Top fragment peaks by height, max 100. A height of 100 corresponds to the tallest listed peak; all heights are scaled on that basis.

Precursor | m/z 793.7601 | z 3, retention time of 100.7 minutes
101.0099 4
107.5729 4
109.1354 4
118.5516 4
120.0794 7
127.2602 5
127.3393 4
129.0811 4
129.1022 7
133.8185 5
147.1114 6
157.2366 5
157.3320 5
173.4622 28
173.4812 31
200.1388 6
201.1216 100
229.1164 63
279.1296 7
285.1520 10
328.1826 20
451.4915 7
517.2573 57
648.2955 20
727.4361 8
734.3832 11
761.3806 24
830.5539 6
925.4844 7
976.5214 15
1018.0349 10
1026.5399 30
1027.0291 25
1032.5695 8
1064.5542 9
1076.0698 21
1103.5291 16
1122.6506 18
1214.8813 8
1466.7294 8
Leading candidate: DIVTTNGVIHLIDQVLMPDSAK
ID confidence: high
Formula: C104H175N27O34S
Theoretical neutral mass: 2378.2515 Da
Backbone bonds with an ion: 8 of 21
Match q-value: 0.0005
From protein: Periostin (ROHU_026049, A0A498MIN9)
Neutral mass: 2378.258 Da
Ion assignments: y1 147.1114; y5 517.2573; y6 648.2955; y7 761.3806; y10 1103.5291; y17 2+ 925.4844; y19 2+ 1026.5399; y20 2+ 1076.0698; b2 229.1164; b3 328.1826; y1-H2O 129.1022; y2-H2O 200.1388; a2 201.1216

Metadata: Organism of origin: Labeo rohita. Protease used: trypsin. Data were collected with HCD fragmentation on Orbitrap Fusion.